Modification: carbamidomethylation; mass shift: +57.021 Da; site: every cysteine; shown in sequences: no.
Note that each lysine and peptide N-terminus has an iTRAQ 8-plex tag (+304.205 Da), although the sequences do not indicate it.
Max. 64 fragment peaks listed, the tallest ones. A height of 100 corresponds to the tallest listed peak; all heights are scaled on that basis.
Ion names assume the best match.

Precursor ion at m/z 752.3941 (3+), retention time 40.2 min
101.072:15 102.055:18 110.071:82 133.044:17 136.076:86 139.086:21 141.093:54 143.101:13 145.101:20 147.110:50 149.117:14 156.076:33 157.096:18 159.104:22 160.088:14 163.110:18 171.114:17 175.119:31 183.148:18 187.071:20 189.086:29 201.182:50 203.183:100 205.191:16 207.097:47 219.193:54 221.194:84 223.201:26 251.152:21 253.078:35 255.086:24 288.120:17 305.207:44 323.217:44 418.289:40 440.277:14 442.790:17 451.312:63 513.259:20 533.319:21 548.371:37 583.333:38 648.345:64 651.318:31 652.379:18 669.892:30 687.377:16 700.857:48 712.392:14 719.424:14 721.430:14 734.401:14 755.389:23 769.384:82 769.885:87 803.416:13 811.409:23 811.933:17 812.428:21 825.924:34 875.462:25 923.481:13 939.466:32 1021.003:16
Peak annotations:
m/z 101.072: Q immonium
m/z 102.055: E immonium
m/z 110.071: H immonium
m/z 136.076: Y immonium
m/z 189.086: y2-18
m/z 207.097: y2
m/z 418.289: b1
m/z 533.319: b2
m/z 648.345: b3
m/z 651.318: b8^2+
m/z 700.857: b9^2+
m/z 769.384: b10^2+
m/z 769.885: b10^2+ iso1
m/z 811.409: b4
m/z 825.924: b11^2+
m/z 875.462: b12^2+
m/z 923.481: b13-17^2+
m/z 939.466: b5
Candidate peptides:
1) IDDYQPQHVHIVIGETS | very strong
PTMs: only the fixed ones
Formula: C93[13C]7H155N26[15N]O32
Backbone bonds with an ion: 11 of 16
Observed mass: 2254.160 Da
Cleavage: one end was not made by the enzyme
Order not shown by the fragments: P6-H8, I13-E15, T16-S17

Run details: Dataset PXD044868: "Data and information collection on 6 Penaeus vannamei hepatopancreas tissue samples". The sample was sourced from Penaeus vannamei. Hepatopancreas protein extraction, iTRAQ labelling of pooled subgroups (3 per group), LC-MS/MS on a Q Exactive HF. Protease for the digest: trypsin. Spectra from Q Exactive HF.